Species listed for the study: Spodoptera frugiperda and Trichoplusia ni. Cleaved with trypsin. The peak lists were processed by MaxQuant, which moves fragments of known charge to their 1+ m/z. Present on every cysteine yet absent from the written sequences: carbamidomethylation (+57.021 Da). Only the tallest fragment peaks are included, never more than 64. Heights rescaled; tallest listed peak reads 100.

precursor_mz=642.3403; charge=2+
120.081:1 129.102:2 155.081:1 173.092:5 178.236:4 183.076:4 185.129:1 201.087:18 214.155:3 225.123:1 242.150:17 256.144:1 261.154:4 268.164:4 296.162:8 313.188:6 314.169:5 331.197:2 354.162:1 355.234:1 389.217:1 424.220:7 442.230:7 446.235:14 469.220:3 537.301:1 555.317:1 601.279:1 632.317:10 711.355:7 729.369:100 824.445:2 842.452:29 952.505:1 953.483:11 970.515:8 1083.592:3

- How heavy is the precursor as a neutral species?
  Take the m/z, subtract 1.00728, multiply what remains by 2, and you get 1282.666 Da.

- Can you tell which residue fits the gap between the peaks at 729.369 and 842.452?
  The gap comes to 113.083. The residue that fits is leucine or isoleucine (L/I), residue mass 113.084.

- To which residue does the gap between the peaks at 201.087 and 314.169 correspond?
  Subtraction gives 113.082, which matches the residue mass of leucine or isoleucine (L/I) (113.084).

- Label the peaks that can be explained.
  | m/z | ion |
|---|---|
| 261.154 | y3 |
| 389.217 | y4 |
| 446.235 | y5 |
| 632.317 | y6 |
| 729.369 | y7 |
| 842.452 | y8 |
| 970.515 | y9 |
| 1083.592 | y10 |
| 201.087 | b2 |
| 314.169 | b3 |
| 442.230 | b4 |
| 555.317 | b5 |
| 129.102 | y1-H2O |
| 953.483 | y9-NH3 |
| 183.076 | b2-H2O |
| 296.162 | b3-H2O |
| 424.220 | b4-H2O |
| 537.301 | b5-H2O |
| 173.092 | a2 |
| 185.129 | internal AL |
| 214.155 | internal LQ-CO |
| 242.150 | internal LQ |
| 313.188 | internal ALQ |
| 355.234 | internal LQL |
| 469.220 | internal PWGQ |

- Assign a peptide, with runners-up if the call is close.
  - EALQLPWGQGGK (prob. 0.99)

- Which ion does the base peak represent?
  m/z 729.369 represents y7, namely the last 7 residues (PWGQGGK), charge 1+.

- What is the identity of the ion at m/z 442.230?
  That peak, m/z 442.230, is b4: the first 4 residues (EALQ), charge 1+.

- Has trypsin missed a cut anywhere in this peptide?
  Zero missed sites.